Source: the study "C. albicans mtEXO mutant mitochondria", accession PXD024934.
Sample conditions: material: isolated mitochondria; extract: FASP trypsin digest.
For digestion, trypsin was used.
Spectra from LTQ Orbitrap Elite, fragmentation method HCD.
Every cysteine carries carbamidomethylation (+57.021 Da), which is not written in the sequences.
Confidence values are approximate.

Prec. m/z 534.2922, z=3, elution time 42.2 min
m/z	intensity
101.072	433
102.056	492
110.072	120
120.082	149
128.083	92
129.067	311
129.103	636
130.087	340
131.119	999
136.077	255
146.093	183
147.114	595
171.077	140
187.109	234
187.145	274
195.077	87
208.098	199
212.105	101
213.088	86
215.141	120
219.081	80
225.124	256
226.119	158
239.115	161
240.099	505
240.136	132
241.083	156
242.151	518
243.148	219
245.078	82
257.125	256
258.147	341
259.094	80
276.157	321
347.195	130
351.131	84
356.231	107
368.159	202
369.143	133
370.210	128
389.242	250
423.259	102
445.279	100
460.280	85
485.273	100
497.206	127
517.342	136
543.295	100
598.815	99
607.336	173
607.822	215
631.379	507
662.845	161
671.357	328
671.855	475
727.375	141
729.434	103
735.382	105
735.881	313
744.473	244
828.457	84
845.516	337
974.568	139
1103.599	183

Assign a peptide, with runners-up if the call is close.
1. LQQQEETINKLEK (very strong, 99%)

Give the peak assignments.
ion	m/z
imm Q	101.072
imm E	102.056
y1-H2O	129.103
y1-NH3	130.087
y1	147.114
int. TI-CO	187.145
int. TI	215.141
b2-NH3	225.124
int. EE-H2O	241.083
b2	242.151
int. NK	243.148
int. QQ	257.125
y2-H2O	258.147
int. EE	259.094
y2	276.157
int. INK	356.231
b3	370.210
y3	389.242
y7 2+	423.259
int. NKLE	485.273
y4	517.342
y9-H2O 2+	543.295
y10-H2O 2+	607.336
y10-NH3 2+	607.822
y5	631.379
y11-H2O 2+	671.357
y11-NH3 2+	671.855
y12-H2O 2+	735.382
y12-NH3 2+	735.881
y6	744.473
y7	845.516
y8	974.568
y9	1103.599

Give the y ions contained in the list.
y1, y2, y3, y4, y5, y6, y7, y8 and y9.

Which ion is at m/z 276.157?
Peak m/z 276.157 -> y2: the last 2 residues (EK), charge 1+.